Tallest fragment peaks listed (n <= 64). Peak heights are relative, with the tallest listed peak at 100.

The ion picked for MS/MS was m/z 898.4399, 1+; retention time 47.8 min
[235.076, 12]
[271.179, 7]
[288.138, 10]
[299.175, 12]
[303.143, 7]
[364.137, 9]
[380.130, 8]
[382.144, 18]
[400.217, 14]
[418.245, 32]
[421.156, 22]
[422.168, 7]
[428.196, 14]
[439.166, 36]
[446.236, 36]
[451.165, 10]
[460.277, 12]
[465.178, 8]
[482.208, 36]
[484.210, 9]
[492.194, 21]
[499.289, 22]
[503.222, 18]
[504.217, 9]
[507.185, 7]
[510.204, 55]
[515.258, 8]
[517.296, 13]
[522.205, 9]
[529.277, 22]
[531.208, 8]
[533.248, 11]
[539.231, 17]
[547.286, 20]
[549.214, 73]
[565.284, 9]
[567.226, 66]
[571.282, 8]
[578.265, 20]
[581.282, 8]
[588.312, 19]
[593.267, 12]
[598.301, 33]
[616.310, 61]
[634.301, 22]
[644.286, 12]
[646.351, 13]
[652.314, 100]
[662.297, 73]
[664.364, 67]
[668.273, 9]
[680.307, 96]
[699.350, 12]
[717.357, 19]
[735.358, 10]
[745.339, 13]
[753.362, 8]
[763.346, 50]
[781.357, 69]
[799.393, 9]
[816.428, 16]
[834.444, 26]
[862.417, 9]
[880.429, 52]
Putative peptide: SM[Oxidation]FGAGLTV
Chance of being right: 99%
Other candidates: none found
Mods: oxidation on M2
Calculated monoisotopic mass: 897.4266 Da
Precursor mass error: +6.7 ppm
Bonds covered: 7 of 8
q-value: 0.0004
Protein match: V-type proton ATPase 21 kDa proteolipid subunit c'' (ATP6V0B, Q99437)
Residues: 136-144
Species: Homo sapiens
Observed mass: 897.433 Da
Order taken from the database: S1-M2
Ions assigned:
[235.076, 12] [b2+]
[271.179, 7] [n/a]
[288.138, 10] [n/a]
[299.175, 12] [internal GAGL]
[303.143, 7] [n/a]
[364.137, 9] [n/a]
[380.130, 8] [n/a]
[382.144, 18] [b3+]
[400.217, 14] [n/a]
[418.245, 32] [n/a]
[421.156, 22] [b4-H2O+]
[422.168, 7] [n/a]
[428.196, 14] [n/a]
[439.166, 36] [b4+]
[446.236, 36] [n/a]
[451.165, 10] [n/a]
[460.277, 12] [y5+]
[465.178, 8] [n/a]
[482.208, 36] [a5+]
[484.210, 9] [n/a]
[492.194, 21] [b5-H2O+]
[499.289, 22] [y6-H2O+]
[503.222, 18] [b6-CH4SO+]
[504.217, 9] [b6-CH4SO+ isotope]
[507.185, 7] [n/a]
[510.204, 55] [b5+]
[515.258, 8] [n/a]
[517.296, 13] [y6+]
[522.205, 9] [n/a]
[529.277, 22] [n/a]
[531.208, 8] [n/a]
[533.248, 11] [n/a]
[539.231, 17] [a6+]
[547.286, 20] [n/a]
[549.214, 73] [b6-H2O+]
[565.284, 9] [n/a]
[567.226, 66] [b6+]
[571.282, 8] [n/a]
[578.265, 20] [n/a]
[581.282, 8] [n/a]
[588.312, 19] [n/a]
[593.267, 12] [n/a]
[598.301, 33] [n/a]
[616.310, 61] [b7-CH4SO+]
[634.301, 22] [n/a]
[644.286, 12] [n/a]
[646.351, 13] [y7-H2O+]
[652.314, 100] [a7+]
[662.297, 73] [b7-H2O+]
[664.364, 67] [y7+]
[668.273, 9] [n/a]
[680.307, 96] [b7+]
[699.350, 12] [n/a]
[717.357, 19] [b8-CH4SO+]
[735.358, 10] [n/a]
[745.339, 13] [n/a]
[753.362, 8] [a8+]
[763.346, 50] [b8-H2O+]
[781.357, 69] [b8+]
[799.393, 9] [n/a]
[816.428, 16] [n/a]
[834.444, 26] [precursor-CH4SO+]
[862.417, 9] [n/a]
[880.429, 52] [precursor-H2O+]

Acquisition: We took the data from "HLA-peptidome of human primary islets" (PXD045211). The sample was obtained from Homo sapiens. Sample conditions: material: pancreatic islets; clinical group: non-diabetic donor; treatment: none (untreated); extract: HLA class I-bound peptides (W6/32 immunoprecipitation). There was no protease digestion in this experiment. Recorded on timsTOF SCP.